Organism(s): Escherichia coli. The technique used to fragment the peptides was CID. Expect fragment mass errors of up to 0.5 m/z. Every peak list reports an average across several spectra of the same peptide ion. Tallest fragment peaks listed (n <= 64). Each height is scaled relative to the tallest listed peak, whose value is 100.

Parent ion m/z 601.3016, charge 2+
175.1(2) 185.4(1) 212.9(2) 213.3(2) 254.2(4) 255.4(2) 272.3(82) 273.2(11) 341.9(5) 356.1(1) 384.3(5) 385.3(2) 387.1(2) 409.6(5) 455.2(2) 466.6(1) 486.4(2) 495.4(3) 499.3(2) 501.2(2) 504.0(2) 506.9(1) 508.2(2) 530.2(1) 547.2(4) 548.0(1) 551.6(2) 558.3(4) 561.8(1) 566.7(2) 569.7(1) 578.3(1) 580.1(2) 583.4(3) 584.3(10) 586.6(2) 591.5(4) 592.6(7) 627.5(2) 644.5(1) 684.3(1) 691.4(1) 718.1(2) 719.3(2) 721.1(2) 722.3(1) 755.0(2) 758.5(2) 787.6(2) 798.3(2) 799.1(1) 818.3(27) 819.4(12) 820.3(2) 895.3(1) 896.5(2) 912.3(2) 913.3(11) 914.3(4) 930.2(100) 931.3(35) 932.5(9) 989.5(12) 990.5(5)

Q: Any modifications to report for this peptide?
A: No, none to report.

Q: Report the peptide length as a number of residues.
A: Peptide length = 11 residues.

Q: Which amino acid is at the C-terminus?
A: Arginine, R.

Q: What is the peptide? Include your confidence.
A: VLGNPYGNDPR, 99%

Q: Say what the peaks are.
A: 213.3 is b2; 254.2 is y2-H2O; 272.3 is y2; 384.3 is b4; 385.3 is b4+i; 495.4 is y9²⁺; 558.3 is y5; 818.3 is y7; 819.4 is y7+i; 932.5 is y8; 989.5 is y9; 990.5 is y9+i

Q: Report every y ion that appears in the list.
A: y2, y5, y7, y8 and y9.